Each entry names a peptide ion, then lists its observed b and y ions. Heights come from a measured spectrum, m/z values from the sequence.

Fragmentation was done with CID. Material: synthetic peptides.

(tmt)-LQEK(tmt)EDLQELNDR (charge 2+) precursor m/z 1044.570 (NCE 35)
387.6907	2	y6(2+)
471.3128	4	b2
517.2729	10	y4
600.3555	9	b3
601.3451	13	b6(2+)
646.3155	6	y5
657.8871	2	b7(2+)
721.9164	3	b8(2+)
744.8964	8	y10(2+)
774.3741	4	y6
786.4377	10	b9(2+)
842.9797	8	b10(2+)
873.4470	6	y12(2+)
887.4581	86	y7
900.0012	5	b11(2+)
957.6133	46	b4
1002.4850	18	y8
1086.6559	12	b5
1131.5277	3	y9
1201.6829	100	b6
1314.7670	8	b7
1442.8256	7	b8
1488.7855	9	y10
1571.8682	12	b9
1617.8281	3	y11
1684.9521	3	b10
1745.8867	2	y12
1798.9951	3	b11
1914.0221	27	b12

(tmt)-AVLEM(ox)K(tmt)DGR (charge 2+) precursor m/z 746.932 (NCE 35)
232.1404	50	y2
642.4024	25	b4
851.4606	12	y5
1261.7227	100	b7

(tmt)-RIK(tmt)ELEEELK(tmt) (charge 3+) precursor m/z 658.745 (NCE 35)
376.2757	42	y1
386.2713	13	b1
428.8103	11	b3(2+)
489.3598	53	y2
493.3316	92	b4(2+)
495.2895	9	y6(2+)
499.3554	10	b2
549.8736	28	b5(2+)
559.8107	6	y7(2+)
614.3949	100	b6(2+)
618.4024	40	y3
678.9162	67	b7(2+)
738.4397	8	y8(2+)
743.4375	60	b8(2+)
747.4450	47	y4
794.9818	42	y9(2+)
799.9796	21	b9(2+)
856.6133	2	b3
876.4876	14	y5
985.6559	4	b4
989.5717	34	y6
1098.7400	2	b5
1118.6143	3	y7
1227.7825	4	b6
1356.8251	3	b7
1485.8677	3	b8
1598.9518	2	b9

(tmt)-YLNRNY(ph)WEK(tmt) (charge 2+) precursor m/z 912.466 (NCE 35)
376.2757	94	y1
388.7345	1	b4(2+)
393.2336	33	b1
505.3183	22	y2
506.3176	76	b2
567.2708	3	b6(2+)
602.7893	9	y6(2+)
620.3605	34	b3
659.8108	28	y7(2+)
691.3976	40	y3
716.3528	56	y8(2+)
724.8317	58	b8(2+)
776.4617	62	b4
890.5046	27	b5
934.4273	22	y4
1048.4702	54	y5
1133.5342	26	b6
1204.5713	24	y6
1318.6143	27	y7
1319.6135	21	b7
1431.6984	34	y8
1448.6561	100	b8

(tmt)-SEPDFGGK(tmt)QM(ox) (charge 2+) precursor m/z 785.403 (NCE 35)
317.2022	7	b1
446.2448	49	b2
543.2976	2	b3
562.7840	3	y8(2+)
638.8505	15	b8(2+)
658.3245	100	b4
702.8798	52	b9(2+)
708.3912	6	y4
765.4127	8	y5
805.3929	7	b5
862.4144	4	b6
912.4811	54	y6
919.4359	3	b7
1027.5081	1	y7
1124.5608	40	y8
1253.6034	3	y9
1276.6937	5	b8

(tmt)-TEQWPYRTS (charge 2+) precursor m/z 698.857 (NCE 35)
207.0975	1	y2
331.2179	13	b1
363.1987	4	y3
460.2605	40	b2
469.2299	2	y7(2+)
526.2620	5	y4
533.7513	2	y8(2+)
588.3190	55	b3
595.8114	100	b7(2+)
623.3148	44	y5
646.3353	48	b8(2+)
774.3984	71	b4
809.3940	20	y6
871.4511	4	b5
937.4526	31	y7
1034.5144	19	b6
1066.4952	11	y8

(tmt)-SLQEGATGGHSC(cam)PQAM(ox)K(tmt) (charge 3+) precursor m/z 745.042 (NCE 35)
317.2022	2	b1
376.2757	20	y1
410.2334	27	y5(2+)
430.2863	12	b2
490.2487	6	y6(2+)
523.3112	14	y2
533.7648	4	y7(2+)
558.3448	8	b3
584.3014	71	b10(2+)
594.3483	20	y3
627.8174	49	b11(2+)
659.3157	10	y10(2+)
687.3875	20	b4
707.8328	65	b12(2+)
709.8395	20	y11(2+)
722.4068	12	y4
756.3591	25	b13(2+)
773.8688	8	y13(2+)
815.4460	14	b6
819.4596	100	y5
820.3884	75	b14(2+)
838.3901	4	y14(2+)
855.9070	20	b15(2+)
916.4937	18	b7
929.4247	22	b16(2+)
958.9614	4	y16(2+)
973.5152	8	b8
979.4902	24	y6
1030.5366	35	b9
1066.5222	22	y7
1167.5956	12	b10
1254.6276	4	b11
1414.6582	4	b12

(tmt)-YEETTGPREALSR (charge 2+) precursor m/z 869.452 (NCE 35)
393.2336	22	b1
446.2722	39	y4
493.7725	11	y9(2+)
522.2761	56	b2
544.2964	17	y10(2+)
575.3148	17	y5
582.2983	11	b8(2+)
608.8177	33	y11(2+)
646.8196	6	b9(2+)
651.3187	67	b3
673.3389	11	y12(2+)
682.3382	6	b10(2+)
738.8802	28	b11(2+)
752.3664	22	b4
782.3962	100	b12(2+)
828.4686	33	y7
853.4141	22	b5
885.4901	11	y8
910.4355	17	b6
986.5378	11	y9
1087.5854	28	y10
1163.5895	17	b8
1216.6281	17	y11
1292.6320	33	b9
1476.7532	6	b11
1563.7853	28	b12